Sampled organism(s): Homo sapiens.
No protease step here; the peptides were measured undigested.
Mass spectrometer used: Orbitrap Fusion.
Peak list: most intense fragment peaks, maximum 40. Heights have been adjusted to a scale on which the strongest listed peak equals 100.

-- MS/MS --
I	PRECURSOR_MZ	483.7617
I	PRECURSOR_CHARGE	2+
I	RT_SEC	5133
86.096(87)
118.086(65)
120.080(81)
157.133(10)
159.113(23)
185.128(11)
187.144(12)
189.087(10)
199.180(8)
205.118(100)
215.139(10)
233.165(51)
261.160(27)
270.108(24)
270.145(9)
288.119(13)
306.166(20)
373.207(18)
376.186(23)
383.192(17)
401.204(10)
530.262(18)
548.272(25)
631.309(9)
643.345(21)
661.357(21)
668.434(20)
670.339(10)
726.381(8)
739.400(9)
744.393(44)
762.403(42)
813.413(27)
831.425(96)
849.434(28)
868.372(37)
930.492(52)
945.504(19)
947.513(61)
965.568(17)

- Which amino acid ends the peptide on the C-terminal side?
  It is valine (V).

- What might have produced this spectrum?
  FLDATLTSV
Confidence: secure

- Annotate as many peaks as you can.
  86.096: immonium L/I, 118.086: y1, 120.080: immonium F, 187.144: int(TL-CO), 189.087: int(TS), 205.118: y2, 215.139: int(TL), 233.165: a2, 261.160: b2, 270.108: int(DAT-H2O), 288.119: int(DAT), 306.166: y3, 376.186: b3, 401.204: int(LDAT), 530.262: b5-H2O, 548.272: b5, 643.345: b6-H2O, 661.357: b6, 744.393: b7-H2O, 762.403: b7, 831.425: b8-H2O, 849.434: b8